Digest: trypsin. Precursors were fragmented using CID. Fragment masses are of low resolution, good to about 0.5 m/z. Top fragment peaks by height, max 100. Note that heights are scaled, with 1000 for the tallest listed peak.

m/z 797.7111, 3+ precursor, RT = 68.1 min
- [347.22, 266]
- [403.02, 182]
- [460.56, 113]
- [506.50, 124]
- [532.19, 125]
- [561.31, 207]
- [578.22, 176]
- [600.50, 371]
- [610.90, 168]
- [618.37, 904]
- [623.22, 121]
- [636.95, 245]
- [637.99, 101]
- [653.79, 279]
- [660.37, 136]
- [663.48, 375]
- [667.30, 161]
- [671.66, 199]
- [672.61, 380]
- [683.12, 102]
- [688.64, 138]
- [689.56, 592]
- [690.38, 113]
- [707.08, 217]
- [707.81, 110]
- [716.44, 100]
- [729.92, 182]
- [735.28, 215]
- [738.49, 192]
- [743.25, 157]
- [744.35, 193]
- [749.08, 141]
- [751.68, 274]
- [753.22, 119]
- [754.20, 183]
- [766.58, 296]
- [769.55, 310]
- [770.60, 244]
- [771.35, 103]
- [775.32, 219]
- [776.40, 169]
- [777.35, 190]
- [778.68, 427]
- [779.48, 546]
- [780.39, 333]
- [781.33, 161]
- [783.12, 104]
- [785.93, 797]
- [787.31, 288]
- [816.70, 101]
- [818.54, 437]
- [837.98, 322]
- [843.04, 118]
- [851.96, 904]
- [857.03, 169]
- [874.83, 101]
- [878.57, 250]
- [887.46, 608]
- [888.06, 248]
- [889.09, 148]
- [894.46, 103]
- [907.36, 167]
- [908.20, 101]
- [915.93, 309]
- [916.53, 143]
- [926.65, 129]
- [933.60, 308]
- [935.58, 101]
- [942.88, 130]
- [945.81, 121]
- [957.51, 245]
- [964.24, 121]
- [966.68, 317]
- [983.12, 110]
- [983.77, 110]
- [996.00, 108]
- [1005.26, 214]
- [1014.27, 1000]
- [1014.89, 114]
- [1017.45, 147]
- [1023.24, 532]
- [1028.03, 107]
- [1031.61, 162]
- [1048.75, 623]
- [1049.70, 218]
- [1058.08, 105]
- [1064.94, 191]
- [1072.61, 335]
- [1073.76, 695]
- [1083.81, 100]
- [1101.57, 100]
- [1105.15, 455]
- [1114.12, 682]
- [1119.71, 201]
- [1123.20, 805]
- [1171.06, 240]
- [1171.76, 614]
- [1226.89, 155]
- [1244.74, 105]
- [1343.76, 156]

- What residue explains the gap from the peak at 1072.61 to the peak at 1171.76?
  The step is 99.15; valine (V) has residue mass 99.07 and matches it.

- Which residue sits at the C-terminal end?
  K, lysine.

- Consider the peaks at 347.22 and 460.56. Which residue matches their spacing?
  They sit 113.34 apart, and that matches leucine or isoleucine (L/I) (residue mass 113.08).

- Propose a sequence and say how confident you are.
  * YVELGHEDEVTADDEAGTITVK - high

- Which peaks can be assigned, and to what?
  347.22 = y3; 460.56 = y4; 561.31 = y5; 610.90 = y12++ or y17+++; 618.37 = y6; 636.95 = b11++; 660.37 = y13++; 672.61 = b12++; 689.56 = y7; 690.38 = y7 isotope; 729.92 = b13++; 778.68 = b14-H2O++; 818.54 = y8; 851.96 = b15++; 887.46 = b16++; 933.60 = y9; 966.68 = b18++; 1014.27 = b19-H2O++; 1023.24 = b19++; 1031.61 = y10-NH3; 1048.75 = y10; 1049.70 = y10 isotope; 1072.61 = b9; 1073.76 = b20++; 1119.71 = y11; 1123.20 = b21++; 1171.76 = b10; 1343.76 = b12

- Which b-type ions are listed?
  b9, b10, b11, b12, b13, b15, b16, b18, b19, b20 and b21.